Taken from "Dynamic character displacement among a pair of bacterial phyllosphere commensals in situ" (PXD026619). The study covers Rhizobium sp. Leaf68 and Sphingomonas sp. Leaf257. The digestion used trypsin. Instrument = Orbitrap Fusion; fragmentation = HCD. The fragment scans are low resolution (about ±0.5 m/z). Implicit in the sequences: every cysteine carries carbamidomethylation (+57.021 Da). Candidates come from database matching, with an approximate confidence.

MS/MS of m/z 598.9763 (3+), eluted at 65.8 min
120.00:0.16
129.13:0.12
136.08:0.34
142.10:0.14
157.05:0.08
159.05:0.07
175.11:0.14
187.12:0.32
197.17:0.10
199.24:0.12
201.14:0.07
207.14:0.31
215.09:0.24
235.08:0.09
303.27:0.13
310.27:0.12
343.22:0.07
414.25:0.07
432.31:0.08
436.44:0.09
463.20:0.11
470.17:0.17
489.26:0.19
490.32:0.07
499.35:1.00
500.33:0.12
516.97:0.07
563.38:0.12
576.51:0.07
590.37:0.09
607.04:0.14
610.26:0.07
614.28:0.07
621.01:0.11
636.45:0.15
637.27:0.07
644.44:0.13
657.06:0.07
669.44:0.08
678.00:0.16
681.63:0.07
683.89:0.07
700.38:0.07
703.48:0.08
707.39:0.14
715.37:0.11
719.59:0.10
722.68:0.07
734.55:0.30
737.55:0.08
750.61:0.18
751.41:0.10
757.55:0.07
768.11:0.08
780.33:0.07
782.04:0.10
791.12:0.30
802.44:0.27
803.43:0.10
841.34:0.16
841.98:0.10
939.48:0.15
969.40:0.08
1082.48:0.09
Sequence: ITLLNDWHSTDPQVR
Reliability: 0.99
Other possibilities: nothing close
Calculated monoisotopic mass: 1793.9060 Da
Bond coverage: 12 of 14
Protein: Extensin (NS258_04940, A0A147JAW4)
Protein positions: 165-179
Precursor neutral mass: 1793.907 Da
Stretches of unproven order: P12-V14
Peak assignments: y(1)-H2O at 157.05; imm W at 159.05; y(1) at 175.11; a(2) at 187.12; b(2)-H2O at 197.17; b(2) at 215.09; b(3)-H2O at 310.27; y(10)+++ at 414.25; y(8)++ at 470.17; y(4) at 499.35; y(4) isotope at 500.33; y(9)++ at 563.38; y(5) at 614.28; y(10)++ at 621.01; y(11)++ at 678.00; y(6) at 715.37; y(12)++ at 734.55; y(13)-H2O++ at 782.04; y(13)++ at 791.12; y(7) at 802.44; y(7) isotope at 803.43; y(14)++ at 841.34; y(8) at 939.48